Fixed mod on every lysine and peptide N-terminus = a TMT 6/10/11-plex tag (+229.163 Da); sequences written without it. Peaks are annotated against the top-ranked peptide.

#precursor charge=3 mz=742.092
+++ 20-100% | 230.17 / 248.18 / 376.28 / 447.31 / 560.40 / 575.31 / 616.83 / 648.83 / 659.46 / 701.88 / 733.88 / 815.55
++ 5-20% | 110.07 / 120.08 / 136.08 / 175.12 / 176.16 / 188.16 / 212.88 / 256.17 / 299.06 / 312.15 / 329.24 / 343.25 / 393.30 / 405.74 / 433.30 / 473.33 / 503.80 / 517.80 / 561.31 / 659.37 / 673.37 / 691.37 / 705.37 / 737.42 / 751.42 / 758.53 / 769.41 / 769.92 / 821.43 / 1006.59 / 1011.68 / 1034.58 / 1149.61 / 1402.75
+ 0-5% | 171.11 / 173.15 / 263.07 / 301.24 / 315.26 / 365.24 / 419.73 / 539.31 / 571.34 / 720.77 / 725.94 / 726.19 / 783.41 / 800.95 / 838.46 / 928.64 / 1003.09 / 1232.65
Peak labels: [(136.08, "Y immonium"), (171.11, "internal-LG"), (230.17, "whole tag"), (256.17, "internal-GVV"), (263.07, "internal-DM[Oxidation]"), (312.15, "internal-PVD"), (376.28, "y1"), (419.73, "b5²⁺"), (447.31, "y2"), (517.80, "b7²⁺"), (560.40, "y3"), (575.31, "b8²⁺"), (648.83, "b9²⁺"), (659.46, "y4"), (705.37, "b10²⁺"), (720.77, "precursor-CH4SO³⁺"), (733.88, "b11²⁺"), (758.53, "y5"), (783.41, "b12²⁺"), (815.55, "y6"), (821.43, "b5-NH3"), (838.46, "b5"), (928.64, "y7"), (1006.59, "a7"), (1011.68, "y8-CH4SO"), (1034.58, "b7"), (1149.61, "b8"), (1232.65, "b9-CH4SO"), (1402.75, "b11-CH4SO")]
Possible identities: {"TRYTSPVDM[Oxidation]LGVVLAK": "near certain"}
Modified residues: oxidation on M9
Theoretical neutral mass: 2223.2703 Da
Protein match: Nebulin (NEB, F6U1P4)
Organism: Equus caballus
Order not shown by the fragments: T1-S5, P6-V7

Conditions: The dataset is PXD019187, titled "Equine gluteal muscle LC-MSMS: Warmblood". The sample is from Equus caballus. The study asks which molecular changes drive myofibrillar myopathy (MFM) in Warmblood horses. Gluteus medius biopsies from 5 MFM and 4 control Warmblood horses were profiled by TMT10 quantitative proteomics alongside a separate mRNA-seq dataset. Sample conditions: strain: Warmblood; material: gluteus medius muscle; mixed groups: myofibrillar myopathy and control horses in one TMT10 set; extract: RIPA buffer protein extract, tryptic peptides. Cleaved with trypsin. These spectra were measured on Q Exactive HF.